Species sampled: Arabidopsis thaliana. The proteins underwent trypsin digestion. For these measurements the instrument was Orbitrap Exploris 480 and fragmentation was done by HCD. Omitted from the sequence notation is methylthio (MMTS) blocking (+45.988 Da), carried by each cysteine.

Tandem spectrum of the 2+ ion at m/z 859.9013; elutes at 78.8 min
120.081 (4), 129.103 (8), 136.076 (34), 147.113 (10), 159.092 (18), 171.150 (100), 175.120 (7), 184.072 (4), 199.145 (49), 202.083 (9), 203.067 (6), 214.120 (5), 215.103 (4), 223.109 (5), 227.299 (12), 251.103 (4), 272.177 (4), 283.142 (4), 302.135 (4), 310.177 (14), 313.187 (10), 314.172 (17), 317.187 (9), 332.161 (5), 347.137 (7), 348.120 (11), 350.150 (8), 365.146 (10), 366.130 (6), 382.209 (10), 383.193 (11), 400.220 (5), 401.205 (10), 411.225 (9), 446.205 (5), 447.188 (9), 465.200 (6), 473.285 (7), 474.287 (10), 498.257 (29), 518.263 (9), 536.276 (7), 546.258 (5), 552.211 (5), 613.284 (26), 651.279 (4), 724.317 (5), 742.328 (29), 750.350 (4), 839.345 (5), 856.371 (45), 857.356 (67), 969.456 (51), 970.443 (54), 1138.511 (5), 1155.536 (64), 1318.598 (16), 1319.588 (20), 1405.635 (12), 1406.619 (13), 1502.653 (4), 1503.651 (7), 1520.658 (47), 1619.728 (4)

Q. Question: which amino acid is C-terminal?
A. It is lysine (K).

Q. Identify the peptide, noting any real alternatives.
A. {"VVN[Deamidated]SYWLNEDSTYK": "95%"}

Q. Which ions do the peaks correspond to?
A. a2 = 171.150, y9 = 1155.536, y8 = 969.456, b2 = 199.145, y12 = 1520.658, y7 = 856.371, Y immonium = 136.076, y4 = 498.257, y6 = 742.328, y5 = 613.284, W immonium = 159.092, b3 = 314.172, y10 = 1318.598, y2 = 310.177, y11 = 1405.635, b4-H2O = 383.193, int(N[Deamidated]SY-H2O) = 348.120, y1 = 147.113, b4 = 401.205, y3 = 411.225, int(YW) = 350.150, y1-H2O = 129.103, y12-H2O+i = 1503.651, int(N[Deamidated]S) = 203.067, int(N[Deamidated]SY) = 366.130, int(VN[Deamidated]SY) = 465.200, y7-NH3 = 839.345, int(N[Deamidated]SYW) = 552.211, y6-H2O = 724.317, b5-H2O = 546.258, y9-NH3 = 1138.511, int(SY-CO) = 223.109, int(VN[Deamidated]S) = 302.135, int(SY) = 251.103, y13 = 1619.728, b6 = 750.350, y12-H2O = 1502.653, int(VN[Deamidated]) = 215.103

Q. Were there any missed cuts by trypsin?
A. It has none.

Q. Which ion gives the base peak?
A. m/z 171.150, ion a2, the first 2 residues (VV), charge 1+, minus CO.

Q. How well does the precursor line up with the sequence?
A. The calculated m/z equals 859.8990; accordingly, the error equals +2.6 ppm.